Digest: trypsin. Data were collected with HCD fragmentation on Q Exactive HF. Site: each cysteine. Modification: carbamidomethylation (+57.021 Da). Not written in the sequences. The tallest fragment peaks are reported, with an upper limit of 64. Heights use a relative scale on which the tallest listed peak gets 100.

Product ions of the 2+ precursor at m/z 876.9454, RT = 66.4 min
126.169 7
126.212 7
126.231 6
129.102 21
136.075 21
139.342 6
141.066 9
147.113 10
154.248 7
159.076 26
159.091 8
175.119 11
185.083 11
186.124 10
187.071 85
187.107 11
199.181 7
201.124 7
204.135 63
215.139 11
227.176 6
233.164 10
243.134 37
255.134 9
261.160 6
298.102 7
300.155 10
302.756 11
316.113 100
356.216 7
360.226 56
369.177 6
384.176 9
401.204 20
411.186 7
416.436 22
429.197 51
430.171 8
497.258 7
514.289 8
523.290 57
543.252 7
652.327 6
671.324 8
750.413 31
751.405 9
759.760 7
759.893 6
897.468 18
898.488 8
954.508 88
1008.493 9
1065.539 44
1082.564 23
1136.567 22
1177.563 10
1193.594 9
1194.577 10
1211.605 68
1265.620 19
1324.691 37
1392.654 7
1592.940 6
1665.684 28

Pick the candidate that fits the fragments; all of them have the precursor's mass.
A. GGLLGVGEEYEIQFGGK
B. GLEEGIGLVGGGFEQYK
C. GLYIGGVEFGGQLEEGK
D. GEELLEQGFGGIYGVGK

The answer is D.

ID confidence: 0.99
Ions assigned: {"129.102": "y1-H2O", "136.075": "immonium Y", "147.113": "y1", "159.076": "a2", "186.124": "y2-H2O", "187.071": "b2", "187.107": "y2-NH3", "199.181": "internal LL-CO", "204.135": "y2", "215.139": "internal EL-CO", "227.176": "internal LL", "243.134": "internal EL", "298.102": "b3-H2O", "316.113": "b3", "356.216": "internal ELL", "360.226": "y4", "401.204": "a4", "411.186": "b4-H2O", "429.197": "b4", "523.290": "y5", "671.324": "b6", "750.413": "y8", "897.468": "y9", "954.508": "y10", "1065.539": "y11-NH3", "1082.564": "y11", "1193.594": "y12-H2O", "1194.577": "y12-NH3", "1211.605": "y12", "1324.691": "y13"}